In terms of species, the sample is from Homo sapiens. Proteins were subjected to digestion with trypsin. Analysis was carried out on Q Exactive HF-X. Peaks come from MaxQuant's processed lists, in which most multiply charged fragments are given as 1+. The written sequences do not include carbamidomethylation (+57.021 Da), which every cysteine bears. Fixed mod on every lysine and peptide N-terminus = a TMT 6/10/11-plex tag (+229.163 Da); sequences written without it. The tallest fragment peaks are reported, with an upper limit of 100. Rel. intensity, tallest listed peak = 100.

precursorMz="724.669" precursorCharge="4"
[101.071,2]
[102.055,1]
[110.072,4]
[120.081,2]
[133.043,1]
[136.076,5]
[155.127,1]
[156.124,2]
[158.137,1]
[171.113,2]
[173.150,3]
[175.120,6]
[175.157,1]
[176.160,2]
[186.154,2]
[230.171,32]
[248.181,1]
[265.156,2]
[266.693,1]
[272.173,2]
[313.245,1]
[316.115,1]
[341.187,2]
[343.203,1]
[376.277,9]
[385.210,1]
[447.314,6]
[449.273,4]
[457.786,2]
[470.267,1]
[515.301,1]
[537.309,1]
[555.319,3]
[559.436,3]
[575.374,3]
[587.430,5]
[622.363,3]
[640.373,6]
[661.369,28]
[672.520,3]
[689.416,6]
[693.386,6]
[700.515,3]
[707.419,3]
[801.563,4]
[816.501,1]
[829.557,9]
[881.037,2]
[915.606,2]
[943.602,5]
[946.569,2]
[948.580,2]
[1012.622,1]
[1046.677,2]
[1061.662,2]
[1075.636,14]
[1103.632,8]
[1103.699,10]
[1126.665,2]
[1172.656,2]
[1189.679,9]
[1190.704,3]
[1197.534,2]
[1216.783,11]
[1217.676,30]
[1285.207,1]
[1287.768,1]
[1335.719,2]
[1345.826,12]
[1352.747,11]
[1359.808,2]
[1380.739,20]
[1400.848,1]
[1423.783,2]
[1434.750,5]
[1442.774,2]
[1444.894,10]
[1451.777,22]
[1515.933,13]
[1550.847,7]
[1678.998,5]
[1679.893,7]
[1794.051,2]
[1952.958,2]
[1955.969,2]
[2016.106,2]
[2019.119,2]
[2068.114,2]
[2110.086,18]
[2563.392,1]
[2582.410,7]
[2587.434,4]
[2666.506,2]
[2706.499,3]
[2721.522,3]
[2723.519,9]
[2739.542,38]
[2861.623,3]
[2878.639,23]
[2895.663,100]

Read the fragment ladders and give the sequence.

The precursor appears at m/z 724.669 with charge 4+; its neutral mass is 2894.647 Da.

Series: y; read from: C-terminus; start: water plus a proton (19.018):
y1 376.277: +357.259 = K(+229.16)
y2 447.314: +71.037 = A
y3 575.374: +128.060 = Q
y4 689.416: +114.042 = N
y5 1046.677: +357.261 = K(+229.16)
y6 1103.699: +57.022 = G
y7 1216.783: +113.084 = L/I
y8 1345.826: +129.043 = E
y9 1444.894: +99.068 = V
y10 1515.933: +71.039 = A
y11 1678.998: +163.065 = Y
Remaining mass between the last y ion and MH+: 1216.66 = residues not identified by this step

For the b series, read from the N-terminus and start from a proton (1.007):
b1 587.430: +586.423 = K(+229.16) with the terminal +229.16
b2 700.515: +113.085 = L/I
b3 829.557: +129.042 = E
b4 943.602: +114.045 = N
b5 1103.632: +160.030 = C(+57.02)
b6 1217.676: +114.044 = N
b7 1380.739: +163.063 = Y
b8 1451.777: +71.038 = A
b9 1550.847: +99.070 = V
b10 1679.893: +129.046 = E

The spectrum matches KLENCNYAVELGKNQAK, whose calculated mass is 2894.646 Da. The ladders do not distinguish L from I.

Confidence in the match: confident
Peaks accounted for:
- parent, 2895.663
- intact tag, 230.171
- b6, 1217.676
- b8, 1451.777
- b7, 1380.739
- a5, 1075.636
- y10, 1515.933
- y8, 1345.826
- a7, 1352.747
- y7, 1216.783
- y9, 1444.894
- y6, 1103.699
- y1, 376.277
- b3, 829.557
- a6, 1189.679
- b5, 1103.632
- b9, 1550.847
- b10, 1679.893
- y2, 447.314
- y4, 689.416
- b4, 943.602
- y11, 1678.998
- b1, 587.430
- Imm-Y, 136.076
- b8-17, 1434.750
- a3, 801.563
- a1, 559.436
- b2, 700.515
- y3, 575.374
- a2, 672.520
- Imm-Q, 101.071
- a8, 1423.783
- a4, 915.606
- y5, 1046.677
- Imm-C(cam), 133.043
- Imm-E, 102.055